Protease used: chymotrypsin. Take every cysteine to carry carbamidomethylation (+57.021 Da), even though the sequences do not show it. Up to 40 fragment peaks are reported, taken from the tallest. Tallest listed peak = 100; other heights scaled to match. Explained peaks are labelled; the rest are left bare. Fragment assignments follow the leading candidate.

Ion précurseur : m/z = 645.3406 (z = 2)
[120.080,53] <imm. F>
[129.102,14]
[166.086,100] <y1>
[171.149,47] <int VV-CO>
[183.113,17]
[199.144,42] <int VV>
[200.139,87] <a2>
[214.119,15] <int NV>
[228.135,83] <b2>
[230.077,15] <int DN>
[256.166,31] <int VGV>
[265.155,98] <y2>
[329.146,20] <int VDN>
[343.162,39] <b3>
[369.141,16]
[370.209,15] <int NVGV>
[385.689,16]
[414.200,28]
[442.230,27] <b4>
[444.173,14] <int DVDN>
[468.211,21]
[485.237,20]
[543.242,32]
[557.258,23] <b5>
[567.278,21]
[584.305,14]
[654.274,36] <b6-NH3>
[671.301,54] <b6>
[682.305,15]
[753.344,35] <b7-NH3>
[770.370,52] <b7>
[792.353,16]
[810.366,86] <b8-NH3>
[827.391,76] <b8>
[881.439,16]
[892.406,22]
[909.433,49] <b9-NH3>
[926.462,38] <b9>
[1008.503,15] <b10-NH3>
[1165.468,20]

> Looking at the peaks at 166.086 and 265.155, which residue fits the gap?
Between the peaks lies a gap of 99.069, matching valine (V), for which the residue mass is 99.068.

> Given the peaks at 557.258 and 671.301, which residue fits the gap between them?
They sit 114.043 apart, and that matches asparagine (N) (residue mass 114.043).

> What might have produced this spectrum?
NLDVDNVGVVVF (99%)

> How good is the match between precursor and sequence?
The theoretical m/z is 645.3404, which gives an error of +0.3 ppm.

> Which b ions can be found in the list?
b2, b3, b4, b5, b6, b7, b8 and b9.